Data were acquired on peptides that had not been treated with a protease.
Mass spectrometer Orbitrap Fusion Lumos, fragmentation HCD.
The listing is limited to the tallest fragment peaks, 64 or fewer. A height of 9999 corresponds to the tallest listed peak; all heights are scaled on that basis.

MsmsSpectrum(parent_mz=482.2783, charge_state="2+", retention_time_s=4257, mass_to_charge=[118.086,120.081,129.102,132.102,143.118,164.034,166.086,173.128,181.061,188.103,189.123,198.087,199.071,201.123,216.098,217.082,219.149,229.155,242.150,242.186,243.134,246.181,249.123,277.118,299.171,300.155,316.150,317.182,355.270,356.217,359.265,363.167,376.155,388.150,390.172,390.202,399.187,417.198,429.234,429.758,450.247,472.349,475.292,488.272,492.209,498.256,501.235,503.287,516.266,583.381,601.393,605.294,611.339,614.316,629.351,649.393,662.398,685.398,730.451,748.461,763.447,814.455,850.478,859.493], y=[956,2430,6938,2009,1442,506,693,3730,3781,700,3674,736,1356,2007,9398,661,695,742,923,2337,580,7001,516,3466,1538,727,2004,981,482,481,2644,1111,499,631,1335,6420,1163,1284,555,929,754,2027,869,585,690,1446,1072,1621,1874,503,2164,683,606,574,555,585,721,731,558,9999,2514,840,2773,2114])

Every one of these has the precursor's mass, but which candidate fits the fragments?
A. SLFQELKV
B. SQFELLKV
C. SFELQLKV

Option B.

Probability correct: 99%
Peak identities:
ion	m/z
y1	118.086
F immonium	120.081
a2	188.103
b2-H2O	198.087
b2-NH3	199.071
b2	216.098
y2-NH3	229.155
y2	246.181
LLK internal	355.270
ELL internal	356.217
y3	359.265
b3	363.167
FEL internal	390.202
y7-H2O++	429.758
y4	472.349
b4	492.209
FELL internal	503.287
y5-H2O	583.381
y5	601.393
b5	605.294
y6-H2O	730.451
y6	748.461
y7-NH3	859.493